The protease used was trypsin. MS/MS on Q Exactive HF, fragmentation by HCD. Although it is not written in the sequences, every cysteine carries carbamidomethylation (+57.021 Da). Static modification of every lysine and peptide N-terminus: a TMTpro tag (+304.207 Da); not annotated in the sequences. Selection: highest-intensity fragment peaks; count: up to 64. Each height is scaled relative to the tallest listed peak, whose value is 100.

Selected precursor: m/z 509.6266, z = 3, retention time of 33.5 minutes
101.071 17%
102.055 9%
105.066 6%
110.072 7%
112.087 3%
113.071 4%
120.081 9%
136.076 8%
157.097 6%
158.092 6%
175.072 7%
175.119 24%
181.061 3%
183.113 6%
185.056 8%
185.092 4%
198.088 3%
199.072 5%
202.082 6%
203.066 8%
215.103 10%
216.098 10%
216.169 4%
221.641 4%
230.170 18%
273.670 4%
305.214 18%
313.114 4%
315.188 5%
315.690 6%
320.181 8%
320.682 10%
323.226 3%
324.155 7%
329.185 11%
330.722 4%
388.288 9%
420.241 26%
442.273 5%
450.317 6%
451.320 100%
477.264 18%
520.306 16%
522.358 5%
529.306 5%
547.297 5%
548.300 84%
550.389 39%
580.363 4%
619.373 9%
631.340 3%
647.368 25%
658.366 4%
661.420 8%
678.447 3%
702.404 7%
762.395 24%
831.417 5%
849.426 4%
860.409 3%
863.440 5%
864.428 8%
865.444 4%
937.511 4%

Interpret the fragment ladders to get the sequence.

Since the precursor at m/z 509.6266 has charge 3+, its neutral mass is 1525.858 Da.

The y series goes from the C-terminus, and its starting value is water plus a proton (19.018):
y1 451.320: +432.302 = K(+304.21)
y2 550.389: +99.069 = V
y3 678.447: +128.058 = Q
From the last y ion up to MH+: 848.42 = a gap, left open

b-ion ladder, read starting at the N-terminus, from a single proton (1.007):
b1 420.241: +419.234 = tentatively D, after taking off the terminal +304.21
b2 477.264: +57.023 = G
b3 548.300: +71.036 = A
b4 647.368: +99.068 = V
b5 762.395: +115.027 = D
b6 849.426: +87.031 = S
Interval from the last b ion to the full peptide (MH+ less H2O): 659.43 = a gap, left open

Combined: [gap 419.234]GAVDSQVK. These steps give only the mass of each gap.

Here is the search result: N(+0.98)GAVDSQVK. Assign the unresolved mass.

- (+304.21)-N(+0.98): calculated 419.234, observed 419.234
Total: 1525.860 Da calculated, 1525.858 Da from the precursor.

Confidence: 99%
Annotated peaks:
101.07  imm Q
175.07  int. DS-CO
185.06  int. DS-H2O
198.09  int. SQ-H2O
203.07  int. DS
215.10  int. VD
216.10  int. SQ
305.21  intact tag
420.24  b1
451.32  y1
477.26  b2
520.31  a3
548.30  b3
550.39  y2
619.37  a4
647.37  b4
661.42  y3-NH3
678.45  y3
762.40  b5
831.42  b6-H2O
849.43  b6